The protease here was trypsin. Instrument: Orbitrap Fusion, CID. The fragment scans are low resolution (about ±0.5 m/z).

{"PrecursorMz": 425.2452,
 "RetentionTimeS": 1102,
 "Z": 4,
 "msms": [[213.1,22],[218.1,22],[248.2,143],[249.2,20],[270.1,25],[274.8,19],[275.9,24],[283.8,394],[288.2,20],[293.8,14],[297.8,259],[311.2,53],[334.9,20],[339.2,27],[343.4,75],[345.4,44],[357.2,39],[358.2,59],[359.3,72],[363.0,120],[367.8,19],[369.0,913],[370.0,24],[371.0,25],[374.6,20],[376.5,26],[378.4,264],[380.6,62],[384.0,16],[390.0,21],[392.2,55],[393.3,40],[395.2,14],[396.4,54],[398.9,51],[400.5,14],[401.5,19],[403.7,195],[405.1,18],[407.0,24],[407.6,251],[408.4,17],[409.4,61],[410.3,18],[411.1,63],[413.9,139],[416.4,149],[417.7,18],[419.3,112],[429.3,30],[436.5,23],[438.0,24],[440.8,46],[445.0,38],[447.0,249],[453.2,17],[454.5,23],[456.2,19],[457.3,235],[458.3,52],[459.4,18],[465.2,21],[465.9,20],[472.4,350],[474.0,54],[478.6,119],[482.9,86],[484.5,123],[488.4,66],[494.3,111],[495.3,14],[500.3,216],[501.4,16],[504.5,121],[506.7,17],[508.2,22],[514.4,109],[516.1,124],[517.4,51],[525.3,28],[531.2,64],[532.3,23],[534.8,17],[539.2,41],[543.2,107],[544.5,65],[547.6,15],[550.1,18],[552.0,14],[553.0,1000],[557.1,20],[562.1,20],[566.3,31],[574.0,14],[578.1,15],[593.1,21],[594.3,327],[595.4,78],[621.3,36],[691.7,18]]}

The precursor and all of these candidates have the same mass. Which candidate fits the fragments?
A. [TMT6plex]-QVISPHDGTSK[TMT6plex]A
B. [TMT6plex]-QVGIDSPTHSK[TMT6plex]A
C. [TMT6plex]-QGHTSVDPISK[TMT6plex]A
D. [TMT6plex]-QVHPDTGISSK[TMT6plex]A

The peptide is [TMT6plex]-QVHPDTGISSK[TMT6plex]A (D).

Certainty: 99%
Assigned peaks: [(553.0, "y9++"), (594.3, "b3+"), (297.8, "b3++"), (447.0, "y7++"), (457.3, "b2+"), (403.7, "b5++"), (504.5, "y8++"), (482.9, "b7++"), (595.4, "b3+ isotope"), (358.2, "b1+"), (458.3, "b2+ isotope")]